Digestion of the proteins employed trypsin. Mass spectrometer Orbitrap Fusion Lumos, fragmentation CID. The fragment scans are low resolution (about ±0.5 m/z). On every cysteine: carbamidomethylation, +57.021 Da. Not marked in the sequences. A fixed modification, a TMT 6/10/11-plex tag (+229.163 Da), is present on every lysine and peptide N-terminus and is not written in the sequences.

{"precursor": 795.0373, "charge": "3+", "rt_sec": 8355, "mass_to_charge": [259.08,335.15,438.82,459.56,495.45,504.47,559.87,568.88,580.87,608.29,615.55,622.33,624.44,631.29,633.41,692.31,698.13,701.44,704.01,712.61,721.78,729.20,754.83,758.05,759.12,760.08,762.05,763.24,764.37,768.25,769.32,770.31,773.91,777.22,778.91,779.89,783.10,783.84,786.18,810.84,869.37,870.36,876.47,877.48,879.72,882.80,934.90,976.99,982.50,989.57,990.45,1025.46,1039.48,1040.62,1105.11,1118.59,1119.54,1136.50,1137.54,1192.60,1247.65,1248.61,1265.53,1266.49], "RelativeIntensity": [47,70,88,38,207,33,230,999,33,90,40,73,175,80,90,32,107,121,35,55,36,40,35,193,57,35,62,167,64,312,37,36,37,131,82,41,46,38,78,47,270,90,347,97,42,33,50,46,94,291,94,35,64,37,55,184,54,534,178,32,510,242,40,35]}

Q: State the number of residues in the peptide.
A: The peptide has 17 residues.

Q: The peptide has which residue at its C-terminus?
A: R (arginine).

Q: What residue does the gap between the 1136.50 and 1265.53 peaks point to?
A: The spacing of 129.03 matches glutamate (E), whose residue mass is 129.04.

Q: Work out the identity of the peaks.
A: y2 +CR 335.15; y4 +CI 608.29; y5 +C 768.25; y6 +T 869.37; y7 +L 982.50; y8 +G 1039.48; y9 +P 1136.50; y9++ 568.88; y10 +E 1265.53; y10++ 633.41; y11++ +E 698.13; y13++ +LI 810.84; b4 763.24; b5 +L 876.47; b5++ 438.82; b6 +I 989.57; b6++ 495.45; b7 +E 1118.59; b8 +E 1247.65; b10++ +PG 701.44; b11++ +L 758.05; b16++ 1105.11; y9-H2O++ or b7++ 559.87; b8++ or y10-H2O++ 624.44; b4 M+1 764.37; y5 M+1 769.32; y6 M+1 870.36; b5 M+1 877.48; b6 M+1 990.45; y8 M+1 1040.62; y9 M+1 1137.54; b8 M+1 1248.61; y10 M+1 1266.49

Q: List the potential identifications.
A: QM(ox)EELIEEPGLTCCICR (confidence 99%)

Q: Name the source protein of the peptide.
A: E3 ubiquitin-protein ligase UBR4 (Ubr4, A2AN08), residues 4823 to 4839.